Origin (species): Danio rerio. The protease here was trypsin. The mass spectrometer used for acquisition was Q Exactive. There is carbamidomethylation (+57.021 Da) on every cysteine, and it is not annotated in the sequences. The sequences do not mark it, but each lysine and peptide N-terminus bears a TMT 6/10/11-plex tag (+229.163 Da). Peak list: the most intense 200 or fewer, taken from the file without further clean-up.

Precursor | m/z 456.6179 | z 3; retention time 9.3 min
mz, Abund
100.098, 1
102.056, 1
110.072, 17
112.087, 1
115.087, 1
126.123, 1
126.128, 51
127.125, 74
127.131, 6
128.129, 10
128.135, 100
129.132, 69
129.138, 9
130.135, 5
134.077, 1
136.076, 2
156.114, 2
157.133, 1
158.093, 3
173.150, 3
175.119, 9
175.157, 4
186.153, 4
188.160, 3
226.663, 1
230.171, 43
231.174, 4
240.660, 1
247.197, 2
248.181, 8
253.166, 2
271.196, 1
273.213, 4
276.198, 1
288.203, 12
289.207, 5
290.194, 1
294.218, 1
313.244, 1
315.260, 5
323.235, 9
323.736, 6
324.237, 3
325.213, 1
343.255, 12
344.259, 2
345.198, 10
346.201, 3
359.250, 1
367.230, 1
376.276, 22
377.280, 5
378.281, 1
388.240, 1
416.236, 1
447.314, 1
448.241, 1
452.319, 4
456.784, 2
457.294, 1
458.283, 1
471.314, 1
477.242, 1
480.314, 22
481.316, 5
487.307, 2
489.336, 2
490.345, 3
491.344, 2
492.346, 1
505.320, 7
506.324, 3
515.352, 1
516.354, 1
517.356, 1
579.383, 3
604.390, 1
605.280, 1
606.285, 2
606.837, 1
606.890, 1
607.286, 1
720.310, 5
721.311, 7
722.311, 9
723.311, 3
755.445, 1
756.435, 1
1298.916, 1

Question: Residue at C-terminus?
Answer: K = lysine.

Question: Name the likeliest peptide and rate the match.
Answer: LHVANVEK [confident]

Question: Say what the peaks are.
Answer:
102.056: Imm-E
110.072: Imm-H
126.123: reporter
126.128: reporter
127.125: reporter
127.131: reporter
128.129: reporter
128.135: reporter
129.132: reporter
129.138: reporter
130.135: reporter
230.171: tag ion
231.174: tag ion M+1
240.660: b2++
253.166: y2++
290.194: b3++
315.260: a1
343.255: b1
344.259: b1 M+1
359.250: y1-NH3
376.276: y1
377.280: y1 M+1
378.281: y1 M+2
452.319: a2
480.314: b2
481.316: b2 M+1
487.307: y2-H2O
505.320: y2
506.324: y2 M+1
579.383: b3
604.390: y3